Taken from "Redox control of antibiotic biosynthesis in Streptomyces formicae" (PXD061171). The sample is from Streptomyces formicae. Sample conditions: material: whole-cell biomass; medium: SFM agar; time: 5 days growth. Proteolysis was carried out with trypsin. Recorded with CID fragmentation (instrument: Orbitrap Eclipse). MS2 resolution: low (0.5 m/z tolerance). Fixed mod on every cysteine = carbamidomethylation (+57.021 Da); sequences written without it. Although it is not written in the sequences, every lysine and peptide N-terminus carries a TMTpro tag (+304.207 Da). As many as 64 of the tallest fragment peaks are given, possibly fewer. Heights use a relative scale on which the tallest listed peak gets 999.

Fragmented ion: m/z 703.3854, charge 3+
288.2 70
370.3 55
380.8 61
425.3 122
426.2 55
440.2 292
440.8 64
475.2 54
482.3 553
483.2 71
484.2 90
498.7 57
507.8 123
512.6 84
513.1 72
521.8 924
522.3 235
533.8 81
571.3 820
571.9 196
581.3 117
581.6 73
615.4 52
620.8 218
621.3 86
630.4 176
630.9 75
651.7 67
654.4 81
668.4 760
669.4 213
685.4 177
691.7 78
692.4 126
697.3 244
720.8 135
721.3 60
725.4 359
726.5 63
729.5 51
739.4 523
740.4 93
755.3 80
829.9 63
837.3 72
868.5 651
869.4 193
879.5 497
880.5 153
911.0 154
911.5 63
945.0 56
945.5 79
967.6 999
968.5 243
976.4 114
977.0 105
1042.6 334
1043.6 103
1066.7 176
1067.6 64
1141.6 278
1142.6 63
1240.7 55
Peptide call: SYLGPGYVVEASVGHIR
Confidence: 0.99
Mods: only the fixed ones
Elemental formula: C90[13C]7H151N23[15N]2O27
Bond coverage: 10 of 16
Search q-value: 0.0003
Source protein: DNA topoisomerase 1 (topA, A0A291QD26)
Precursor neutral mass: 2107.134 Da
Residues whose order the peaks leave open: S1-G4, P5-G6, A11-S12, I16-R17
Marked peaks: 288.2 -> y2, 425.3 -> y3, 482.3 -> y4, 581.3 -> y5, 739.4 -> y7, 370.3 -> y7++, 868.5 -> y8, 484.2 -> y9++, 1066.7 -> y10, 533.8 -> y10++, 615.4 -> y11++, 692.4 -> y13++, 725.4 -> b4, 879.5 -> b6, 440.2 -> b6++, 1042.6 -> b7, 521.8 -> b7++, 1141.6 -> b8, 571.3 -> b8++, 1240.7 -> b9, 620.8 -> b9++, 685.4 -> b10++, 911.0 -> b15++, 668.4 -> y6 or b3, 720.8 -> y14++ or b11++, 967.6 -> y9 or b16++, 483.2 -> y4 isotope, 726.5 -> b4 isotope, 740.4 -> y7 isotope, 869.4 -> y8 isotope, 880.5 -> b6 isotope, 1043.6 -> b7 isotope, 1067.6 -> y10 isotope, 1142.6 -> b8 isotope